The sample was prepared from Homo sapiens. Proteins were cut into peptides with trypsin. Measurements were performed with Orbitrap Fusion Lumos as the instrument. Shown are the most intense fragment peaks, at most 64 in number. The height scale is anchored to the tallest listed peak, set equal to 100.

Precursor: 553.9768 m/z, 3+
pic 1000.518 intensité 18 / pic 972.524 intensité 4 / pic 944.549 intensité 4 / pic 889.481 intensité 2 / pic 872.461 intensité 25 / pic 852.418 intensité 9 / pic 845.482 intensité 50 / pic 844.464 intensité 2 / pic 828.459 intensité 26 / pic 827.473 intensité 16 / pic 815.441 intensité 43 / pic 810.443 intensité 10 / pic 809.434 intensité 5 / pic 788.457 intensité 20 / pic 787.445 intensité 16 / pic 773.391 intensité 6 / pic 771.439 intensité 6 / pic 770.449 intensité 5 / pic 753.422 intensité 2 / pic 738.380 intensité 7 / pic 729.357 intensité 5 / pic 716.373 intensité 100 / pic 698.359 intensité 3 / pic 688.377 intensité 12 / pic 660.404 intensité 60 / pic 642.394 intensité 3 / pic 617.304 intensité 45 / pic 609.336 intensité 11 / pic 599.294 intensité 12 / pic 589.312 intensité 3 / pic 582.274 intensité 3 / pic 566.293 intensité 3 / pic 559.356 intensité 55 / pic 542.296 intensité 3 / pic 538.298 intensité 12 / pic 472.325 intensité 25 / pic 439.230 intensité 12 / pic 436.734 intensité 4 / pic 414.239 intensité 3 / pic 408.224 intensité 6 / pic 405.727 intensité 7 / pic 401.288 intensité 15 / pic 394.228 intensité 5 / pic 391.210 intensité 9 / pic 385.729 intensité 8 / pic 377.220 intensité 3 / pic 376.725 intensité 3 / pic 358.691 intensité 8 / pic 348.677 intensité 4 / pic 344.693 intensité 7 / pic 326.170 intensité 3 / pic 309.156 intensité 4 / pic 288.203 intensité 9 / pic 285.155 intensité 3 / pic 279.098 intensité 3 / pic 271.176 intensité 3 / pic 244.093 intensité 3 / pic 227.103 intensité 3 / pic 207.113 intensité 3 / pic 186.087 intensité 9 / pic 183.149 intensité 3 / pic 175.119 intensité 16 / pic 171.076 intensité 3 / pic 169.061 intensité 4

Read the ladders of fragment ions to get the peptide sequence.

The neutral mass of the precursor (m/z 553.9768, 3+) is 1658.909 Da.

Here is the y series, read from the C-terminus and starting from water plus a proton (19.018):
y1 175.119: +156.101 = R
y2 288.203: +113.084 = L/I
y3 401.288: +113.085 = L/I
y4 472.325: +71.037 = A
y5 559.356: +87.031 = S
y6 660.404: +101.048 = T
y7 788.457: +128.053 = Q
y8 845.482: +57.025 = G
y9 944.549: +99.067 = V
Beyond the last y ion, up to the whole peptide (MH+): 715.37 = an unread stretch

Here is the b series, read from the N-terminus and starting from a proton (1.007):
b? 391.210: +390.203 = an unread stretch
b? 617.304: +226.094 = possibly E + P (order not shown)
b? 716.373: +99.069 = V
b? 815.441: +99.068 = V
b? 872.461: +57.020 = G
b? 1000.518: +128.057 = Q

What the steps support is [390.203][226.094]VVGQTSALLR; they leave the rest open. I and L are not distinguished.

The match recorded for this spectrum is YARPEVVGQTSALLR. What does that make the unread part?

390.203 Da is YAR, whose residues add up to 390.202.
226.094 Da is PE, whose residues add up to 226.095.
Its calculated mass is 1658.910 Da, and the precursor gives 1658.909.

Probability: 99%
Marked peaks:
175.119,y1
288.203,y2
401.288,y3
472.325,y4
559.356,y5
660.404,y6
788.457,y7
845.482,y8
944.549,y9
391.210,b3
617.304,b5
309.156,b5^2
716.373,b6
358.691,b6^2
815.441,b7
408.224,b7^2
872.461,b8
436.734,b8^2
1000.518,b9
271.176,y2-NH3
642.394,y6-H2O
770.449,y7-H2O
771.439,y7-NH3
385.729,y7-H2O^2
827.473,y8-H2O
828.459,y8-NH3
414.239,y8-H2O^2
599.294,b5-H2O
698.359,b6-H2O
207.113,a2
589.312,a5
688.377,a6
787.445,a7
844.464,a8
972.524,a9
186.087,internal GQ
227.103,internal PE
285.155,internal VGQ
326.170,internal PEV